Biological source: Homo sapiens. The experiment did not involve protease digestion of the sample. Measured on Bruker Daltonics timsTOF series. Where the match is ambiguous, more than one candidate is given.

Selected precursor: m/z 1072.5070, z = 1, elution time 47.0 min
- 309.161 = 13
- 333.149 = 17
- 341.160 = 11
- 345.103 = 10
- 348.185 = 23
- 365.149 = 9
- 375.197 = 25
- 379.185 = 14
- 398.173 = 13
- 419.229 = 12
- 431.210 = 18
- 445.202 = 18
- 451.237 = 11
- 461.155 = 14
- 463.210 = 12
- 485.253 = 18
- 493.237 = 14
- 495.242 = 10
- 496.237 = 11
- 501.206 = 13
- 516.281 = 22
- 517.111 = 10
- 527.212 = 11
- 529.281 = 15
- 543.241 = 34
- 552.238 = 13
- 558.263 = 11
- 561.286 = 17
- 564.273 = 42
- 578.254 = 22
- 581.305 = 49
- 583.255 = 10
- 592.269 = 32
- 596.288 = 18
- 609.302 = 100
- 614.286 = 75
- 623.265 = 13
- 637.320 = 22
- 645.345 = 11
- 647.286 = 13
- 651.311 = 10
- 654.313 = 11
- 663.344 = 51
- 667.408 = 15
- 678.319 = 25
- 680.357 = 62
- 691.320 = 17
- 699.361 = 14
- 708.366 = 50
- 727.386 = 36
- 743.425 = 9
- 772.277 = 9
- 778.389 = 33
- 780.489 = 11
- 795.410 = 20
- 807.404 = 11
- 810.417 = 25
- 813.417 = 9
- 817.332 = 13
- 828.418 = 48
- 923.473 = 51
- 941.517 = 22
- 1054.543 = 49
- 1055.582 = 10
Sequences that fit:
1. AYLNFVSQM	0.99
PTMs: none
Elemental formula: C49H73N11O14S
Calculated monoisotopic mass: 1071.5059 Da
Error: -5.8 ppm
Bonds covered: 5 of 8
From protein: Protein EFR3 homolog A (EFR3A, Q14156)
Protein positions: 603-611
Species: Homo sapiens
Observed mass: 1071.500 Da
Order not shown by the fragments: A1-L3, N4-F5
Labelled peaks: b(3) (348.185), y(3) (365.149), int LNF (375.197), b(4)-NH3 (445.202), a(5) (581.305), b(5)-NH3 (592.269), b(5) (609.302), b(6)-NH3 (691.320), b(6) (708.366), b(7)-NH3 (778.389), b(7) (795.410), b(8) (923.473), precursor-H2O (1054.543)